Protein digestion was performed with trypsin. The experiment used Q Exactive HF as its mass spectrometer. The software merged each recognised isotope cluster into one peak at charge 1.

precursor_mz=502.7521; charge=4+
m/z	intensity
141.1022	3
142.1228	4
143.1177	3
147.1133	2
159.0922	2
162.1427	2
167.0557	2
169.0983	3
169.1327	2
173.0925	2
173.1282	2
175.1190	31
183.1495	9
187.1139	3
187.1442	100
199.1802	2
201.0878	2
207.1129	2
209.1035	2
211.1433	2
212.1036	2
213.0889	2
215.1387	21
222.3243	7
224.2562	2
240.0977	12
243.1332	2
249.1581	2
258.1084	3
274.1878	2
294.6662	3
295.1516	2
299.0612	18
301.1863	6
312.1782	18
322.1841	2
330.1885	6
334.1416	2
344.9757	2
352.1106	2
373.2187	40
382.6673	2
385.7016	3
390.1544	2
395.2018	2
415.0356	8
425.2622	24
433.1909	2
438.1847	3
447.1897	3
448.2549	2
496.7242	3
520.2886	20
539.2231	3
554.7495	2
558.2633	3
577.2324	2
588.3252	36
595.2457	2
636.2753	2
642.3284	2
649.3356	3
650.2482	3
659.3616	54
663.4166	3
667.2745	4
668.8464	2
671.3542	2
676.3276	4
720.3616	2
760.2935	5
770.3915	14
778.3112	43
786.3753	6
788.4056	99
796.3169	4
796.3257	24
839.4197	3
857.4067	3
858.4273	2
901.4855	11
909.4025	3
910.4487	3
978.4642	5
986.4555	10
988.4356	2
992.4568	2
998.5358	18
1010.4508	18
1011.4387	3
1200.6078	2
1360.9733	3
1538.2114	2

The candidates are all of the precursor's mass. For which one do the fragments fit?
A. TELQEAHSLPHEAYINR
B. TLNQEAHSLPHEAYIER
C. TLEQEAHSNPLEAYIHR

TLEQEAHSNPLEAYIHR, candidate C.

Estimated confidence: 0.99
What each peak is:
| m/z | ion |
|---|---|
| 175.1190 | y1 |
| 312.1782 | y2 |
| 425.2622 | y3 |
| 588.3252 | y4 |
| 294.6662 | y4^2+ |
| 659.3616 | y5 |
| 330.1885 | y5^2+ |
| 788.4056 | y6 |
| 901.4855 | y7 |
| 998.5358 | y8 |
| 668.8464 | y11^2+ |
| 215.1387 | b2 |
| 1010.4508 | b9 |
| 295.1516 | y2-NH3 |
| 770.3915 | y6-H2O |
| 385.7016 | y6-H2O^2+ |
| 496.7242 | b9-H2O^2+ |
| 187.1442 | a2 |
| 173.0925 | int EA-CO |
| 183.1495 | int PL-CO |
| 201.0878 | int EA |
| 209.1035 | int AH |
| 211.1433 | int PL |
| 212.1036 | int NP |
| 240.0977 | int EQ-H2O |
| 243.1332 | int LE |
| 258.1084 | int EQ |